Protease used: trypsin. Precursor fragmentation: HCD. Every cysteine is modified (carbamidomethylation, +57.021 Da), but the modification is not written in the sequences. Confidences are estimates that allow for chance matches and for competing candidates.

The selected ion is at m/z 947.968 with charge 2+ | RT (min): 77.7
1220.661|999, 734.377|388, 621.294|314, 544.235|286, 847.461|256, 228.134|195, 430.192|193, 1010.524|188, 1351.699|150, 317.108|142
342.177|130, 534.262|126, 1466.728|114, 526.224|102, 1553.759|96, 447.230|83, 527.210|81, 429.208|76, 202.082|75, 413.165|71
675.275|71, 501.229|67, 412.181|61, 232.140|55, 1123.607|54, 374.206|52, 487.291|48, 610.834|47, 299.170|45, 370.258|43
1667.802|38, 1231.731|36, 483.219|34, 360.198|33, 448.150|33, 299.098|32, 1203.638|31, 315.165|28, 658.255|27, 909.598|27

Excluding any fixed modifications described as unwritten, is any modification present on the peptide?
Yes. Reportable: carbamylation on the N-terminus.

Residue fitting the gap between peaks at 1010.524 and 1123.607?
The spacing comes out at 113.083. That corresponds to leucine or isoleucine (L/I), residue mass 113.084.

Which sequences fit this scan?
(+43.01)-ALNSDMPLYILSSSQGR (99%)

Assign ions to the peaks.
232.140 y2 | 360.198 y3 | 447.230 y4 | 534.262 y5 | 621.294 y6 | 734.377 y7 | 847.461 y8 | 1010.524 y9 | 1123.607 y10 | 1220.661 y11 | 610.834 y11²⁺ | 1351.699 y12 | 1466.728 y13 | 1553.759 y14 | 1667.802 y15 | 228.134 b2 | 342.177 b3 | 429.208 b4 | 544.235 b5 | 675.275 b6 | 1203.638 y11-NH3 | 412.181 b4-NH3 | 526.224 b5-H2O | 527.210 b5-NH3 | 202.082 internal NS | 299.098 internal NSD-H2O | 315.165 internal LNS | 317.108 internal NSD | 374.206 internal PLY | 430.192 internal LNSD | 448.150 internal NSDM | 487.291 internal PLYI

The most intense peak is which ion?
mz=1220.661; ion=y11; description=the last 11 residues (PLYILSSSQGR), charge 1+

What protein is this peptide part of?
Nonsense-mediated mRNA decay factor SMG8 (SMG8, Q8ND04), residues 882 to 898.

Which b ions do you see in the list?
b2, b3, b4, b5 and b6.

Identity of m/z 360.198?
At m/z 360.198: y3, corresponding to the last 3 residues (QGR), charge 1+.